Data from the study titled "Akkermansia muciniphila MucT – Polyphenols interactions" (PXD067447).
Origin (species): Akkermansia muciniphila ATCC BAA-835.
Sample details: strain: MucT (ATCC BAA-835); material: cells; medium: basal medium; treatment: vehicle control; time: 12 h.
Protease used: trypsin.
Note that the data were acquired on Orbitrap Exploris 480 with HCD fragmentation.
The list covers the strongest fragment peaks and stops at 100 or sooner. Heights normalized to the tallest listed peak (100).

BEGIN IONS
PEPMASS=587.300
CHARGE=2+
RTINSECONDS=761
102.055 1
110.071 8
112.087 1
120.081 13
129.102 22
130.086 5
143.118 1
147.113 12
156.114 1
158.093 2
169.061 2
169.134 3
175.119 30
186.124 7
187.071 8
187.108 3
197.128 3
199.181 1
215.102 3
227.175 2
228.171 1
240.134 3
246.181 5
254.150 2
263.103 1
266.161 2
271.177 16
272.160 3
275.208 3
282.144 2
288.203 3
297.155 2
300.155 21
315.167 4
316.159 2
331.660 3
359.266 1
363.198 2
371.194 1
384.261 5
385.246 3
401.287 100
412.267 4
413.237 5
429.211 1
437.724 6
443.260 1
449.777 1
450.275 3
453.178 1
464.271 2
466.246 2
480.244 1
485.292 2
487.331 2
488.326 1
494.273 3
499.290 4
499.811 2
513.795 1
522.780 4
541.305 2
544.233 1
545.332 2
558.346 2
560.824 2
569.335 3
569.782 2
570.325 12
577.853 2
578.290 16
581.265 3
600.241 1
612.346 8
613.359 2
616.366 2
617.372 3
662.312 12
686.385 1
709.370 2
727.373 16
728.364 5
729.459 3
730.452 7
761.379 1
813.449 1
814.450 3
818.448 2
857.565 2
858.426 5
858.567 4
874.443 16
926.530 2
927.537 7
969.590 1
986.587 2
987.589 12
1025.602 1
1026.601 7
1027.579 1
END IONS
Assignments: 147.113 [y1 +K], 275.208 [y2 +K], 412.267 [y3 +H], 541.305 [y4 +E], 612.346 [y5 +A], 727.373 [y6 +D], 874.443 [y7 +F], 437.724 [y7++], 522.780 [y9++ +GL], 187.071 [b2 +EG], 300.155 [b3 +L], 129.102 [y1-H2O], 130.086 [y1-NH3], 709.370 [y6-H2O], 169.061 [b2-H2O], 282.144 [b3-H2O], 429.211 [b4-H2O], 102.055 [a1], 272.160 [a3], 578.290 [p-H2O++], 110.071 [imm. H], 120.081 [imm. F]
First choice: EGLFDAEHKK, probability 0.99
Modifications: none
Formula: C52H80N14O17
Calculated monoisotopic mass: 1172.5826 Da
Share of listed intensity explained: 32%
Backbone bonds with an ion: 9 of 9
From protein: Exodeoxyribonuclease 7 large subunit (xseA, B2UMI1)
Probably co-isolated: GKEKLEQLVK, 2+, precursor 586.36. Ions: 186.124 [b2], 246.181 [y2], 315.167 [b3], 359.266 [y3], 443.260 [b4], 616.366 [y5], 813.449 [b7], 926.530 [b8], 986.587 [y8], 1025.602 [b9]